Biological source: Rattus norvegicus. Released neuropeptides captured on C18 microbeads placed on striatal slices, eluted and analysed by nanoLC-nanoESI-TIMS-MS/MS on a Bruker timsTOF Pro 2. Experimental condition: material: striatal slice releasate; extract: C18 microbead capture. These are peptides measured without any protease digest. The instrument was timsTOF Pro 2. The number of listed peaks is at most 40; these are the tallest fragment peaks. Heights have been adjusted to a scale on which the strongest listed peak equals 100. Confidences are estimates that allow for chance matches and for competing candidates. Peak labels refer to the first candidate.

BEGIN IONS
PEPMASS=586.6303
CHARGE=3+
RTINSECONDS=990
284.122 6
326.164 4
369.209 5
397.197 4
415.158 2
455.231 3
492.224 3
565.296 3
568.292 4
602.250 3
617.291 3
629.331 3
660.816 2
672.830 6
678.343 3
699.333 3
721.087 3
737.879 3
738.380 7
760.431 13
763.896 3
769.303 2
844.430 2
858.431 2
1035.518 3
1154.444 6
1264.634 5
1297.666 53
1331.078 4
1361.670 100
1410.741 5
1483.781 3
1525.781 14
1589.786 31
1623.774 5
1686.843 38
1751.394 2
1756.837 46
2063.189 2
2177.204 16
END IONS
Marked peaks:
  760.431 y_7
  568.292 y_10(2+) +M(ox)LD
  1264.634 y_11 +E
  1361.670 y_12 +P
  737.879 y_13(2+) +L
  1589.786 y_14 +D
  1686.843 y_15 +P
  284.122 b_3 +APD
  397.197 b_4 +L
  629.331 y_6-18
  858.431 y_8-17
  1297.666 y_12-64
  672.830 y_12-17(2+)
  1410.741 y_13-64
  1525.781 y_14-64
  369.209 a_4
  565.296 p-64(3+)
  326.164 internal PDL
  602.250 internal PEM(ox)LD
Top hit: APDLPEM(ox)LDLAGTRSR
Reliability: 90%
PTMs: oxidation on M7 | Formula: C73H124N22O26S | Error: -5.0 ppm | Cleavages seen: 7 of 15 | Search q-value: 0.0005 | Protein: Microtubule-associated protein 2 (Map2, P15146) | Residues: 807-822 | Organism: Rattus norvegicus | Measured neutral mass: 1756.869 Da | Order not shown by the fragments: M7-D9, L10-R16